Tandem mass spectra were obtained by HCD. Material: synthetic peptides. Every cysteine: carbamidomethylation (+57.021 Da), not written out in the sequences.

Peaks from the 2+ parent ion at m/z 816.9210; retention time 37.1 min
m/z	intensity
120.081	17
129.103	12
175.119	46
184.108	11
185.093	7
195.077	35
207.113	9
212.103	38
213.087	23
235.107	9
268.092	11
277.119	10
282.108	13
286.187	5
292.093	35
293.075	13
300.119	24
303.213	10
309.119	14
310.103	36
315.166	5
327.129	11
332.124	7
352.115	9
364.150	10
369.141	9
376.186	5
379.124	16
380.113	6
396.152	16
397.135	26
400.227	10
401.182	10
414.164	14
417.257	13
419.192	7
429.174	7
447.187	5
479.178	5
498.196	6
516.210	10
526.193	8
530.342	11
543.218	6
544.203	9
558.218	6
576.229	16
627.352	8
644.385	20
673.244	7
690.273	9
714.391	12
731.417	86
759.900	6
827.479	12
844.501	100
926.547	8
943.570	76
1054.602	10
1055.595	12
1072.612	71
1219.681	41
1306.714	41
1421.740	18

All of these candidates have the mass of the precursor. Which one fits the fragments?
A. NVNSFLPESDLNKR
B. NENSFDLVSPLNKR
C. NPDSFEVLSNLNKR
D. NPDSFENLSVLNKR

Final answer: C, NPDSFEVLSNLNKR. A count of matched b and y ions gives 5 for A, 5 for B, 17 for C and 14 for D.

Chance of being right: 99%
Fragment annotation: 175.12 y1+; 303.21 y2+; 417.26 y3+; 530.34 y4+; 644.39 y5+; 731.42 y6+; 844.50 y7+; 943.57 y8+; 1072.61 y9+; 1219.68 y10+; 1306.71 y11+; 1421.74 y12+; 759.90 y13++; 212.10 b2+; 327.13 b3+; 414.16 b4+; 690.27 b6+; 286.19 y2-NH3+; 400.23 y3-NH3+; 627.35 y5-NH3+; 714.39 y6-NH3+; 827.48 y7-NH3+; 926.55 y8-NH3+; 1054.60 y9-H2O+; 1055.60 y9-NH3+; 195.08 b2-NH3+; 309.12 b3-H2O+; 310.10 b3-NH3+; 396.15 b4-H2O+; 397.14 b4-NH3+; 543.22 b5-H2O+; 544.20 b5-NH3+; 673.24 b6-NH3+; 184.11 a2+; 185.09 internal PD-CO; 207.11 internal SF-CO; 213.09 internal PD; 235.11 internal SF; 277.12 internal FE; 282.11 internal PDS-H2O; 300.12 internal PDS; 315.17 internal LSN; 364.15 internal SFE; 376.19 internal FEV; 447.19 internal PDSF; 479.18 internal DSFE; 576.23 internal PDSFE; 120.08 imm F